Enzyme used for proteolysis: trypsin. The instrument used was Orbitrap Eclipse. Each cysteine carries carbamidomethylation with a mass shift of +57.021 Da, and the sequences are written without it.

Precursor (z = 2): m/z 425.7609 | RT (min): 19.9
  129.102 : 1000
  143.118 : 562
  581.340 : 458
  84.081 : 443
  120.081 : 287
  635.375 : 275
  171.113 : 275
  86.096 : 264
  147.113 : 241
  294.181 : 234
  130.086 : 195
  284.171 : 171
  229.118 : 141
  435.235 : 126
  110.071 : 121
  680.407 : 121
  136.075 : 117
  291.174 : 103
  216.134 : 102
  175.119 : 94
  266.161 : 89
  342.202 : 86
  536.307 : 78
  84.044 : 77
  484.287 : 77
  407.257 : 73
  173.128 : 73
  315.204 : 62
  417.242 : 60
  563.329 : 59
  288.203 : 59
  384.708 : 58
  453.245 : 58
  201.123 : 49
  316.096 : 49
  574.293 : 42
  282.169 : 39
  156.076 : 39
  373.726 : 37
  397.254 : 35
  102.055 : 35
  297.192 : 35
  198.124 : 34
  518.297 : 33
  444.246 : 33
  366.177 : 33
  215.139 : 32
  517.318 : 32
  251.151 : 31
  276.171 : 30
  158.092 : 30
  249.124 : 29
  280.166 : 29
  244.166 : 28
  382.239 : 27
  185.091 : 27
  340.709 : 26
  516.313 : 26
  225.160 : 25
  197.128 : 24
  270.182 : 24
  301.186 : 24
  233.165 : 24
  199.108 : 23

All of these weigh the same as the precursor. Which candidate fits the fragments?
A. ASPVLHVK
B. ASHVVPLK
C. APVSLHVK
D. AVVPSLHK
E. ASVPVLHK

It is D, AVVPSLHK.

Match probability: 99%
Fragment matches: 129.102 [y1-H2O+] | 143.118 [a2+] | 581.340 [y5+] | 84.081 [imm. K-NH3] | 171.113 [b2+] | 86.096 [imm. L/I] | 147.113 [y1+] | 130.086 [y1-NH3+] | 284.171 [y2+] | 435.235 [internal PSLH] | 110.071 [imm. H] | 680.407 [y6+] | 291.174 [y5++] | 266.161 [y2-H2O+] | 484.287 [y4+] | 563.329 [y5-H2O+] | 282.169 [y5-H2O++] | 397.254 [y3+] | 340.709 [y6++] | 270.182 [b3+]
Probably mixed in: SKVEIFK, charge 2, m/z 425.76; its peaks: 216.134 [b2+] | 294.181 [y2+] | 315.204 [b3+] | 444.246 [b4+] | 536.307 [y4+] | 635.375 [y5+]